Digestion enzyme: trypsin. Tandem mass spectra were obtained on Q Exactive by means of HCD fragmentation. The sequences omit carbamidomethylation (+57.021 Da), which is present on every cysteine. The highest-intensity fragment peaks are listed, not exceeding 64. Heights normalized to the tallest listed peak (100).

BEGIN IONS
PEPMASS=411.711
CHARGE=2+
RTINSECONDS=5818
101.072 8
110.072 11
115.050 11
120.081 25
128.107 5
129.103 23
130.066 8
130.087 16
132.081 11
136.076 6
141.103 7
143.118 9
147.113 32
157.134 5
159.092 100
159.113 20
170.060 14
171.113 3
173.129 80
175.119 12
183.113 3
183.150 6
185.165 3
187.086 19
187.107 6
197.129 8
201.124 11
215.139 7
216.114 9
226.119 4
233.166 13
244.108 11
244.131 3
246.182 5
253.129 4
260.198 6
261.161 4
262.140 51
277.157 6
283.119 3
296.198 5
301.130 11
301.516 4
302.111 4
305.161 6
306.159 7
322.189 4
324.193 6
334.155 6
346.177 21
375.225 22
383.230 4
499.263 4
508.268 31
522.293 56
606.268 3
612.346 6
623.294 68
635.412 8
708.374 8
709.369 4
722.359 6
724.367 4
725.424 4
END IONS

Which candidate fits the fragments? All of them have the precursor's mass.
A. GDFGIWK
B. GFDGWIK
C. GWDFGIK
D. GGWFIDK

Pick D, GGWFIDK.

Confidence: 98%
Assignments: b2+ = 115.05; imm F = 120.08; y1-H2O+ = 129.10; y1-NH3+ = 130.09; y1+ = 147.11; imm W = 159.09; internal GW-CO = 216.11; internal FI-CO = 233.17; internal GW = 244.11; y2-H2O+ = 244.13; internal FI = 261.16; y2+ = 262.14; b3-H2O+ = 283.12; b3+ = 301.13; internal WF-CO = 306.16; internal WF = 334.16; y5-NH3++ = 346.18; y3+ = 375.23; y4+ = 522.29; y5+ = 708.37